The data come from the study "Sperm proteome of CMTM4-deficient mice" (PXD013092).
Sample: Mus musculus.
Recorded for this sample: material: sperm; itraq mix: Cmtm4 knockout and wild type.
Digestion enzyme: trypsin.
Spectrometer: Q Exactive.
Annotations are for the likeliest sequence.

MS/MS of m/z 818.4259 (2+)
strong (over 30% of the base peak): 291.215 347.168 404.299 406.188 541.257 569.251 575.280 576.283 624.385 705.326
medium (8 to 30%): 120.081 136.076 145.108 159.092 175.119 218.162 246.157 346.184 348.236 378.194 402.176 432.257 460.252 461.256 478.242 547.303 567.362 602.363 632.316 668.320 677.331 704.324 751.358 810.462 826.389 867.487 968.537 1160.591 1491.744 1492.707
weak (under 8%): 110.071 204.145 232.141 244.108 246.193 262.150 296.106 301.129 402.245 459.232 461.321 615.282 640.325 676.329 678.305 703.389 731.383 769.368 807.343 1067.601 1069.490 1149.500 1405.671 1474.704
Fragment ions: 291.22 is y1 +K(itraq4), 404.30 is y2 +I, 567.36 is y3 +Y, 624.39 is y4 +G, 810.46 is y5 +W, 867.49 is y6 +G, 968.54 is y7 +T, 1067.60 is y8 +V, 246.16 is b1 +(itraq4)-T, 406.19 is b2 +C(cam), 569.25 is b3 +Y, 668.32 is b4 +V, 769.37 is b5 +T, 826.39 is b6 +G, 1069.49 is b8 +WG, 751.36 is b5-H2O, 218.16 is a1, 378.19 is a2, 541.26 is a3, 640.33 is a4, 244.11 is internal-GW, 301.13 is internal-GWG, 402.18 is internal-TGWG, 136.08 is Y immonium, 159.09 is W immonium, 145.11 is cleaved tag
What it could be:
1. (itraq4)-TC(cam)YVTGWGYIK(itraq4)	secure, 99%
Mods: an iTRAQ 4-plex tag on the N-terminus, carbamidomethylation on C2 and an iTRAQ 4-plex tag on K11
Theoretical neutral mass: 1634.8370 Da
Precursor mass error: +0.1 ppm
Share of listed intensity explained: 46%
Bonds covered: 10 of 10
Species: Mus musculus
Cleavage: one end was not made by the enzyme
Stretches of unproven order: none